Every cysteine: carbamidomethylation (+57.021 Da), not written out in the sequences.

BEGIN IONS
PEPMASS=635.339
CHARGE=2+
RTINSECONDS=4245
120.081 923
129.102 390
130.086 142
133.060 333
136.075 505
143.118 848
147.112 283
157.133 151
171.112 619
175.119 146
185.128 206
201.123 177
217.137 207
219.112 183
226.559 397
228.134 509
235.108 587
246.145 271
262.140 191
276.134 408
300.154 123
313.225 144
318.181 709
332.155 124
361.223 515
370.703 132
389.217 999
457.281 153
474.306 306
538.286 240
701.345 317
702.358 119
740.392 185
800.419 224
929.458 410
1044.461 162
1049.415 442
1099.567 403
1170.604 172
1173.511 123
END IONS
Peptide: VAGLEVYYLDK
Estimated confidence: 0.99
Explained intensity: 40% | Bonds covered: 9 of 10 | Protein: Uncharacterized protein (Ferpe_1924, H9UEN0) | Species: Fervidobacterium pennivorans | Order not shown by the fragments: Y8-L9
Marked peaks:
y1-18: 129.102
y1-17: 130.086
Y immonium: 136.075
a2: 143.118
y1: 147.112
b2: 171.112
b3: 228.134
y2: 262.140
GLE internal: 300.154
y4: 538.286
y5: 701.345
y6: 800.419
y7: 929.458
y9: 1099.567
y10: 1170.604

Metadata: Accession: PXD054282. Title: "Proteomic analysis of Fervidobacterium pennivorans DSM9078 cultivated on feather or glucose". This one is from Fervidobacterium pennivorans DSM 9078. Recorded for this sample: strain: DSM 9078; genome: CP003260. The digest was prepared with trypsin. Instrument: Orbitrap Exploris 480.